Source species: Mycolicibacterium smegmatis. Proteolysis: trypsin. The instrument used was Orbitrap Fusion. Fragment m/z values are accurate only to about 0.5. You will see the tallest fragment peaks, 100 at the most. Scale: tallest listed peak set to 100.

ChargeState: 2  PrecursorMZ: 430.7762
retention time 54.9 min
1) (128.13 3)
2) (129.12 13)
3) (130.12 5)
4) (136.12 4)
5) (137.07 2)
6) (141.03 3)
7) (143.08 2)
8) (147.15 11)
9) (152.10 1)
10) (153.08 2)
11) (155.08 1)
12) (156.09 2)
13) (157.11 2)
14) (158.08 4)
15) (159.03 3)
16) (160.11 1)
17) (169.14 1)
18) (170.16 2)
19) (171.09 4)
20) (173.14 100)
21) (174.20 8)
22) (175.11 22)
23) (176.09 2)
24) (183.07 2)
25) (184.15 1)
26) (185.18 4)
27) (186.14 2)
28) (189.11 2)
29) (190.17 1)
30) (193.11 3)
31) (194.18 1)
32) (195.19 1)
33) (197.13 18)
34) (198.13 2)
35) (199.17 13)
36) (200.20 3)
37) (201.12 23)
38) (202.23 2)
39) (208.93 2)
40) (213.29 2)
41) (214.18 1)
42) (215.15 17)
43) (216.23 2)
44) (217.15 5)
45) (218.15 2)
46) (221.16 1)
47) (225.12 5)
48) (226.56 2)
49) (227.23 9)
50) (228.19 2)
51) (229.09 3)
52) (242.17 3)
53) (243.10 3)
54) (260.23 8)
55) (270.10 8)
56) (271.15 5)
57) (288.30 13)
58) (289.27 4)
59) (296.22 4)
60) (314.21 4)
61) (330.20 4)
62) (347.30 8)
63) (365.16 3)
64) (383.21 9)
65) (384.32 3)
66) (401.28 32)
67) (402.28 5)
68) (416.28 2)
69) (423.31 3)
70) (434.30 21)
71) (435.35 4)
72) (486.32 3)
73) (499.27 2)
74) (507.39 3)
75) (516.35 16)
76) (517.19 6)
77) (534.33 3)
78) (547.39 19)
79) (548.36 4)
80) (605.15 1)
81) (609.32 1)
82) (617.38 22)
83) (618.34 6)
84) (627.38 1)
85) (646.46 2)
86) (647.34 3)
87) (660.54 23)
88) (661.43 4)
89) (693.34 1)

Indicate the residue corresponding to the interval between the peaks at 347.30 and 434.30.
The gap amounts to 87.00; the matching residue is serine (S) at residue mass 87.03.

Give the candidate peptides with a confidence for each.
1. SLLLSSLK - very high

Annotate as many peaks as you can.
mz,ion
129.12,y(1)-H2O
147.15,y(1)
173.14,a(2)
183.07,b(2)-H2O
201.12,b(2)
242.17,y(2)-H2O
260.23,y(2)
296.22,b(3)-H2O
314.21,b(3)
330.20,y(3)-NH3
347.30,y(3)
416.28,y(4)-H2O
434.30,y(4)
435.35,y(4) M+1
547.39,y(5)
548.36,y(5) M+1
660.54,y(6)
661.43,y(6) M+1

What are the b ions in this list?
b2 and b3.

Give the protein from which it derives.
Enoyl-CoA hydratase/isomerase (MSMEG_4299, A0R088), residues 215 to 222.